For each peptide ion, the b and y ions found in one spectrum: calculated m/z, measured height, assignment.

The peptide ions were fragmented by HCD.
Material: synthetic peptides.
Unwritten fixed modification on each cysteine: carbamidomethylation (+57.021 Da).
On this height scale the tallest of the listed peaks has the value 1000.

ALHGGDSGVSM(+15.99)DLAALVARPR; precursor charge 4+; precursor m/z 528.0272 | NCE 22
175.119(19) y1
185.128(30) b2
322.187(17) b3
348.159(27) b8^2
391.753(47) y7^2
397.693(115) b9^2
410.233(75) y11^3
427.272(180) y8^2
428.273(20) y3
439.243(793) y12^3
441.209(102) b10^2
472.266(53) y13^3
483.814(144) y9^2
491.273(20) y14^3
541.327(458) y10^2
572.240(81) b12^2
614.845(313) y11^2
638.289(25) b7
642.327(36) y19^3
658.361(1000) y12^2
695.311(427) b8
707.895(37) y13^2
794.379(314) b9
881.411(37) b10

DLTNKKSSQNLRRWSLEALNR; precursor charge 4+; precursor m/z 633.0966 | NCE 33
175.119(400) y1
229.118(230) b2
330.166(66) b3
402.246(28) y3
473.283(55) y4
572.304(105) b5
581.652(33) y14^3
602.326(93) y5
610.662(305) y15^3
643.354(53) b16^3
653.361(714) y16^3
696.059(423) y17^3
734.073(512) y18^3
747.741(53) b19^3
767.756(1000) y19^3
771.429(52) b13^2
907.985(51) b15^2

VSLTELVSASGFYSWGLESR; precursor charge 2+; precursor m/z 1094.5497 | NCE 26
175.119(56) y1
187.108(14) b2
262.151(213) y2
300.192(17) b3
391.194(180) y3
401.239(70) b4
504.278(52) y4
530.282(152) b5
561.299(424) y5
643.366(551) b6
742.435(342) b7
747.378(235) y6
829.467(94) b8
834.410(461) y7
900.504(108) b9
944.957(17) y17^2
987.536(104) b10
997.474(371) y8
1044.557(46) b11
1144.542(253) y9
1191.626(65) b12
1201.564(697) y10
1288.596(825) y11
1354.689(47) b13
1359.633(449) y12
1446.665(1000) y13
1545.733(301) y14
1658.817(83) y15

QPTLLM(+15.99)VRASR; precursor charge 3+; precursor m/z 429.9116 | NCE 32
175.119(113) y1
226.119(11) b2
245.148(19) y4^2
262.151(18) y2
294.682(107) y5^2
333.188(81) y3
368.200(230) y6^2
424.742(1000) y7^2
481.284(404) y8^2
513.792(15) b9^2
531.808(751) y9^2
557.308(28) b10^2
580.334(44) y10^2
588.358(9) y5
735.393(9) y6

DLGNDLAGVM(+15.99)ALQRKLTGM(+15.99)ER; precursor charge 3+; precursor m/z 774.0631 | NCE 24
175.119(42) y1
229.118(254) b2
286.140(68) b3
400.183(120) b4
503.777(41) y8^2
515.210(216) b5
567.806(70) y9^2
609.266(44) y5
628.294(180) b6
659.867(46) y11^2
699.331(108) b7
722.350(45) y6
733.384(186) y12^2
782.919(64) y13^2
799.920(35) b15^2
811.429(836) y14^2
846.948(1000) y15^2
856.462(56) b16^2
903.490(371) y16^2
961.003(317) y17^2
1018.025(147) y18^2
1046.536(603) y19^2

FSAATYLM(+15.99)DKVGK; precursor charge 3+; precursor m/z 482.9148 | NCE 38
147.113(357) y1
204.134(1000) y2
235.108(551) b2
303.203(603) y3
306.145(72) b3
347.184(72) y6^2
377.182(21) b4
403.726(284) y7^2
431.298(558) y4
485.257(279) y8^2
535.781(223) y9^2
546.325(561) y5
571.300(104) y10^2
693.360(948) y6
806.444(806) y7
969.507(373) y8
1070.555(182) y9
1141.592(36) y10

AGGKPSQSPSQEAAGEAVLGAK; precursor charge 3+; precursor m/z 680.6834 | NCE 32
129.066(84) b2
147.113(120) y1
186.087(33) b3
218.150(49) y2
244.166(91) y5^2
275.171(295) y3
313.666(15) b7^2
314.182(150) b4
357.182(84) b8^2
388.255(417) y4
405.709(55) b9^2
411.235(27) b5
449.225(74) b10^2
487.324(151) y5
498.267(55) b6
558.361(259) y6
577.775(258) b12^2
613.294(104) b13^2
626.326(255) b7
648.813(38) b14^2
664.346(113) y14^2
687.404(162) y7
707.862(26) y15^2
713.358(694) b8
744.425(1000) y8
777.363(16) b17^2
810.410(26) b9
815.462(877) y9
863.934(34) y18^2
886.499(664) y10
897.442(216) b10
1015.542(343) y11
1025.501(91) b11
1143.600(52) y12
1154.544(49) b12
1225.581(20) b13
1230.632(52) y13
1327.685(25) y14

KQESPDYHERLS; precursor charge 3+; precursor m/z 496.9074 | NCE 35
106.050(251) y1
110.071(405) immonium H
219.134(27) y2
257.161(61) b2
321.172(630) y5^2
375.235(172) y3
386.203(73) b3
402.704(1000) y6^2
460.217(59) y7^2
473.235(100) b4
493.222(48) b8^2
504.278(699) y4
508.743(540) y8^2
552.259(302) y9^2
570.288(19) b5
616.781(188) y10^2
635.794(34) b10^2
641.337(480) y5
680.810(172) y11^2
685.315(407) b6
692.336(26) b11^2
804.400(149) y6
848.378(62) b7
919.427(78) y7
1016.480(140) y8
1103.512(91) y9
1232.554(17) y10

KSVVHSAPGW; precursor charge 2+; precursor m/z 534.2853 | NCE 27
205.097(121) y1
216.134(15) b2
262.119(81) y2
276.169(3) b5^2
315.203(24) b3
319.685(8) b6^2
355.203(48) b7^2
359.171(1000) y3
377.188(8) y7^2
403.730(97) b8^2
414.271(83) b4
430.208(69) y4
432.240(107) b9^2
517.241(23) y5
551.330(141) b5
638.362(48) b6
654.299(111) y6
709.399(537) b7
753.368(31) y7
806.452(12) b8
852.436(24) y8
863.473(90) b9
939.468(96) y9

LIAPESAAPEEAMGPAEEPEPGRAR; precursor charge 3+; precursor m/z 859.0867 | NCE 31
175.119(57) y1
227.175(508) b2
246.156(19) y2
278.669(34) y5^2
298.213(103) b3
391.717(47) y7^2
556.331(110) y5
604.805(17) y11^2
633.315(45) y12^2
682.377(10) b7
698.836(38) y13^2
734.354(82) y14^2
782.427(91) y7
798.875(90) y15^2
863.397(34) y16^2
911.469(28) y8
911.923(1000) y17^2
947.442(331) y18^2
982.960(201) y19^2
1026.476(399) y20^2
1090.997(140) y21^2
1139.524(537) y22^2
1175.042(166) y23^2

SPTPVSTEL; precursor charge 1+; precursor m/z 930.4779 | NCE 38
132.102(59) y1
185.092(1000) b2
261.145(197) y2
286.140(845) b3
362.192(87) y3
383.193(326) b4
449.224(76) y4
482.261(250) b5
645.345(329) y6

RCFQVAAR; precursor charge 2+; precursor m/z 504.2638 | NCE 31
175.119(1000) y1
246.156(49) y2
296.637(137) b4^2
317.139(48) b2
317.193(56) y3
346.171(102) b5^2
381.689(101) b6^2
416.262(82) y4
417.208(21) b7^2
464.207(78) b3
544.320(109) y5
592.266(293) b4
762.372(483) b6
833.409(607) b7
851.419(662) y7

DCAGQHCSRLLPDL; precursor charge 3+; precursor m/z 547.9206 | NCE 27
132.102(833) y1
247.129(78) y2
276.065(292) b2
344.182(442) y3
457.266(60) y4
555.790(72) y9^2
593.248(268) b10^2
648.330(273) y11^2
649.790(848) b11^2
683.848(800) y12^2
755.830(1000) b13^2